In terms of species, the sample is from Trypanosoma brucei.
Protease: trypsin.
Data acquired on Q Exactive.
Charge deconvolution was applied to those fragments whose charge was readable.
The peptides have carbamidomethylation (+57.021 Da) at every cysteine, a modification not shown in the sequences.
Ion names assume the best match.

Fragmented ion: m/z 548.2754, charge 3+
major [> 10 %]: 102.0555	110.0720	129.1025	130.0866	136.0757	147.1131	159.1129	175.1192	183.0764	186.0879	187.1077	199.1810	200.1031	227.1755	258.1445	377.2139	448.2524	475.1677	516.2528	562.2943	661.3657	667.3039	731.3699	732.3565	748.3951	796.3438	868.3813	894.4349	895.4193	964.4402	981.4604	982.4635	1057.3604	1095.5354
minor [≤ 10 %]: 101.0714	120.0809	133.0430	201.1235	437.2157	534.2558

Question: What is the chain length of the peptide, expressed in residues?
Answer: 15 residues.

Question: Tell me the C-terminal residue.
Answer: Arginine [R].

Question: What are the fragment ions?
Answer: 175.12 = y1, 377.21 = y3, 448.25 = y4, 562.29 = y5, 661.37 = y6, 748.40 = y7, 437.22 = b4, 667.30 = b6, 796.34 = b7, 895.42 = b8, 982.46 = b9, 731.37 = y7-NH3, 964.44 = b9-H2O, 159.11 = int(VS-CO), 186.09 = int(NA), 187.11 = int(VS), 475.17 = int(DTEE), 102.06 = imm E, 110.07 = imm H

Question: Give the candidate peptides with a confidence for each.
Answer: ALHDTEEVSVNATTR (confidence 0.90)

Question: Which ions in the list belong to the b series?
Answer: b4, b6, b7, b8 and b9.